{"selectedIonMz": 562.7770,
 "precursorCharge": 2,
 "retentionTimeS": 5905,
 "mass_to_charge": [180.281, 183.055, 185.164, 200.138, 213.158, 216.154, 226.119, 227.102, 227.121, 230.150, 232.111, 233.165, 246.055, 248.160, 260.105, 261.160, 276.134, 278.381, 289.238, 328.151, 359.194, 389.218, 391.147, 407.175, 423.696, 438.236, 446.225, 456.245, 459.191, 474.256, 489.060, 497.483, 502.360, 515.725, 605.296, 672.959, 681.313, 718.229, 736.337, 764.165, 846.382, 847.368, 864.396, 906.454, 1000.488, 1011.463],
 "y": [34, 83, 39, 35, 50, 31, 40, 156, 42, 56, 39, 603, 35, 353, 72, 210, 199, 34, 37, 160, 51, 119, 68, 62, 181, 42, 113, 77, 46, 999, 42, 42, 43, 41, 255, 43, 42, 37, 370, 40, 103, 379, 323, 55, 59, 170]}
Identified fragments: y2 = 248.160 | y4 = 474.256 | y5 = 605.296 | y6 = 736.337 | y7 = 864.396 | y8 = 1011.463 | b2 = 261.160 | b3 = 389.218 | y2-H2O = 230.150 | y3-H2O = 359.194 | y4-H2O = 456.245 | y7-H2O = 846.382 | y7-NH3 = 847.368 | y7-H2O²⁺ = 423.696 | a2 = 233.165 | int PE = 227.102 | int QM-CO = 232.111 | int QM = 260.105 | int FQ = 276.134 | int PET = 328.151 | int QMM = 391.147 | int FQM = 407.175 | int MPET = 459.191
Sequence: IFQMMPETK (very strong)
PTMs: none
Error: -1.0 ppm
Intensity explained: 83%
Bonds covered: 6 of 8
Protein match: Outer membrane protein OmpH (ompH, Q8KFR8)
Species: Chlorobaculum tepidum

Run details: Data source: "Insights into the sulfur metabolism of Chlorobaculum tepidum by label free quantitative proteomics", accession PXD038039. Sample organism: Chlorobaculum tepidum TLS. Sample conditions: material: whole cell lysate; time: 40 hours post incubation. Cleaved with trypsin. Spectra were acquired by HCD fragmentation.